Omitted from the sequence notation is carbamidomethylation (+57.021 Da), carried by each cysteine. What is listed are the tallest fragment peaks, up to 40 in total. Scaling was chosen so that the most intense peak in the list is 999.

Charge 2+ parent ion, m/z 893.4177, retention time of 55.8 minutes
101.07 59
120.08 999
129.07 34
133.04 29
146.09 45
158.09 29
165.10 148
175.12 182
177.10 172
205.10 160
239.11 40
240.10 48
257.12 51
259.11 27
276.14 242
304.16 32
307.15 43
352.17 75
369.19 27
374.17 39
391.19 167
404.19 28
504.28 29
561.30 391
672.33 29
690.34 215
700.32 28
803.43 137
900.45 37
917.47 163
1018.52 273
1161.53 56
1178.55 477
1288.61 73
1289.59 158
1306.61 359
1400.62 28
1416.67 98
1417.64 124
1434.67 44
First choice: GFFQQCTNLEGLSER
Probability correct: 99%
Mass error: +3.2 ppm | Cleavages seen: 13 of 14 | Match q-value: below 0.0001 | Protein match: Tyrosine--tRNA ligase (tyrS, A0A0B7H1I0) | Residues: 12-26 | Precursor neutral mass: 1784.821 Da | Residues the ladder does not order: G1-F2
Peak identities:
ion	m/z
y1	175.12
y2	304.16
y3	391.19
y4	504.28
y5	561.30
y6	690.34
y7	803.43
y8	917.47
y9	1018.52
y10	1178.55
y11	1306.61
y12	1434.67
b2	205.10
b3	352.17
y1-NH3	158.09
y3-NH3	374.17
y6-H2O	672.33
y8-NH3	900.45
y10-NH3	1161.53
y11-H2O	1288.61
y11-NH3	1289.59
y12-H2O	1416.67
y12-NH3	1417.64
a2	177.10
internal-QQ	257.12
internal-FQ	276.14
internal-FQQ	404.19
Q immonium	101.07
F immonium	120.08
C(cam) immonium	133.04

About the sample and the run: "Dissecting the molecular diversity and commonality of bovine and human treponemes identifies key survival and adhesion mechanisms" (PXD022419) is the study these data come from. The sample: material: cell pellet. Enzymatic digestion was performed using trypsin. Instrument = Q Exactive.